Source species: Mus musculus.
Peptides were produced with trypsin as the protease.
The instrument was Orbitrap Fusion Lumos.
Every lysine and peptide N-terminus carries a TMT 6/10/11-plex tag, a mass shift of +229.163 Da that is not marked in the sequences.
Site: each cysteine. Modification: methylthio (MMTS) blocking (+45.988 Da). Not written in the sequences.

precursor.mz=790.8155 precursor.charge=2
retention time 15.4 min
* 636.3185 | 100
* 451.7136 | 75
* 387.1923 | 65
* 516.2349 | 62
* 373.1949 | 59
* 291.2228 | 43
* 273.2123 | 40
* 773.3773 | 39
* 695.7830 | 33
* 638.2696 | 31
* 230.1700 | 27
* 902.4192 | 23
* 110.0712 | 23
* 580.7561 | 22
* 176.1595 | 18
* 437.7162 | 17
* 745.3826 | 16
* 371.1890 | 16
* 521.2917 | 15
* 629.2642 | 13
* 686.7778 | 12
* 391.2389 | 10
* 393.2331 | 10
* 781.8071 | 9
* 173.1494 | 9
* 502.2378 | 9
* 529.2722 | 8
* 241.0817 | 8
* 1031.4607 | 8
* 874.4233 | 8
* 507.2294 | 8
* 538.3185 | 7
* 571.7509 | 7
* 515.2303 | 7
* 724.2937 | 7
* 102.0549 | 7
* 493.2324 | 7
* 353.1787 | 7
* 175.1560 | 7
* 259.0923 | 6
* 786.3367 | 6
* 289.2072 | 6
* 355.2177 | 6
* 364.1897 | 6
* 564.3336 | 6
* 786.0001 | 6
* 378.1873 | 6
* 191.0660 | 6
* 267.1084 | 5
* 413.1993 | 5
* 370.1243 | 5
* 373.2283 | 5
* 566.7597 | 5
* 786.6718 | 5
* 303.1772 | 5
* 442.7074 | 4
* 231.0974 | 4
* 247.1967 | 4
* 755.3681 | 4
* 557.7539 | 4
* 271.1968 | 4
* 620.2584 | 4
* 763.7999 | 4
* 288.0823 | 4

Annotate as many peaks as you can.
mz,ion
191.0660,y2 +GD
393.2331,b1 +Y
521.2917,b2 +Q
636.3185,b3 +D
773.3773,b4 +H
902.4192,b5 +E
451.7136,b5++
1031.4607,b6 +E
516.2349,b6++
580.7561,b7++ +E
638.2696,b8++ +D
695.7830,b9++ +D
724.2937,b10++ +G
288.0823,y3-H2O
755.3681,b4-H2O
442.7074,b5-H2O++
507.2294,b6-H2O++
571.7509,b7-H2O++
629.2642,b8-H2O++
686.7778,b9-H2O++
745.3826,a4
874.4233,a5
781.8071,prec-H2O++
231.0974,int(EE-CO)
241.0817,int(EE-H2O)
259.0923,int(EE)
267.1084,int(HE)
102.0549,Imm-E
110.0712,Imm-H
230.1700,whole tag

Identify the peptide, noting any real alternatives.
YQDHEEEDDGD (99%)

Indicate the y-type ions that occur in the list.
y2.

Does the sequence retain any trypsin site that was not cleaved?
There are none.